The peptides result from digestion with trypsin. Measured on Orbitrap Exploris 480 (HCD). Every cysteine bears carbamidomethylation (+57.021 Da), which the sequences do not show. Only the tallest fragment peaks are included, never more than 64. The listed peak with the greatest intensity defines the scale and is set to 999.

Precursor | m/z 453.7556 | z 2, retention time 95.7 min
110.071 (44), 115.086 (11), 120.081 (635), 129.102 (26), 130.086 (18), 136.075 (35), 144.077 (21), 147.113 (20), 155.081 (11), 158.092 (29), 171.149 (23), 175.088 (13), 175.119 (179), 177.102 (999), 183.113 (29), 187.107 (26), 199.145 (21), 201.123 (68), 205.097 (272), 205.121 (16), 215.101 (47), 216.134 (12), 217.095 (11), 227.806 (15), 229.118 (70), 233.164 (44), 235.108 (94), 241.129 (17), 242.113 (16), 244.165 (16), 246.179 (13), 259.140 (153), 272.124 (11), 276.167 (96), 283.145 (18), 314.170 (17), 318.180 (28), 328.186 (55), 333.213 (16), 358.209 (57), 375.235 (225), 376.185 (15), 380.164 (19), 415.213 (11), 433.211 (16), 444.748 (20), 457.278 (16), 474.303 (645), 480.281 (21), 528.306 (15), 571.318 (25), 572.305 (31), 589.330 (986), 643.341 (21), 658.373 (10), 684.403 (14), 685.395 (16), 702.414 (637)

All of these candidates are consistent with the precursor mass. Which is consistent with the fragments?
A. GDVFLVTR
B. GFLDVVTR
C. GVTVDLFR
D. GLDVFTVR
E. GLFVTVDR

B, sequence GFLDVVTR. In terms of matched b and y ions, the counts are 4 for A, 9 for B, 1 for C, 2 for D and 3 for E.

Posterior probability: 99%
Annotated peaks: 175.12 [y1 +R], 276.17 [y2 +T], 375.24 [y3 +V], 474.30 [y4 +V], 589.33 [y5 +D], 702.41 [y6 +L], 205.10 [b2 +GF], 318.18 [b3 +L], 433.21 [b4 +D], 158.09 [y1-NH3], 259.14 [y2-NH3], 358.21 [y3-NH3], 457.28 [y4-NH3], 571.32 [y5-H2O], 572.31 [y5-NH3], 684.40 [y6-H2O], 177.10 [a2], 444.75 [parent-H2O^2], 171.15 [internal-VV-CO], 183.11 [internal-VT-H2O], 187.11 [internal-DV-CO], 199.15 [internal-VV], 201.12 [internal-VT], 215.10 [internal-DV], 229.12 [internal-LD], 314.17 [internal-DVV], 328.19 [internal-LDV], 376.19 [internal-FLD], 120.08 [imm F]